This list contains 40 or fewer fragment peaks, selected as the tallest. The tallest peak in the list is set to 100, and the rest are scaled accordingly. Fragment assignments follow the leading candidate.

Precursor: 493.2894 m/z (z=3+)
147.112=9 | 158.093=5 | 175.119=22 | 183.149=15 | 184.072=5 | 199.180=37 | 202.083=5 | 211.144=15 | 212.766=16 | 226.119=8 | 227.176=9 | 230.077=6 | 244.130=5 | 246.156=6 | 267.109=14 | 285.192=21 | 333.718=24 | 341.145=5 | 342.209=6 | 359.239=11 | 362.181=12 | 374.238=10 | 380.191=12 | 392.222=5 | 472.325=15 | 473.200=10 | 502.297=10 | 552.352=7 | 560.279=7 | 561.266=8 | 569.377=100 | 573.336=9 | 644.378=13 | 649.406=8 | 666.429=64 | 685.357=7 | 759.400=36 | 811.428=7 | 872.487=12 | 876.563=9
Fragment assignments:
- 158.093: y1-NH3
- 175.119: y1
- 183.149: internal PL-CO
- 199.180: internal LL-CO
- 202.083: a2
- 211.144: internal PL
- 227.176: internal LL
- 230.077: b2
- 244.130: internal DK
- 246.156: y2
- 285.192: y5 2+
- 333.718: y6 2+
- 341.145: b3-NH3
- 342.209: y3-NH3
- 359.239: y3
- 472.325: y4
- 473.200: b4
- 552.352: y5-NH3
- 569.377: y5
- 649.406: y6-NH3
- 666.429: y6
- 811.428: b7
- 876.563: y8
Sequence: NDKDKPLPPLLAR via the M+1 peak - 90%
Mods: none
Formula: C66H113N19O19
Bond coverage: 9 of 12
Order not shown by the fragments: N1-D2, K3-D4, P6-L7

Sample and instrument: organism=Homo sapiens. Enzyme: trypsin. The spectra come from Q Exactive HF, and fragmentation was by HCD.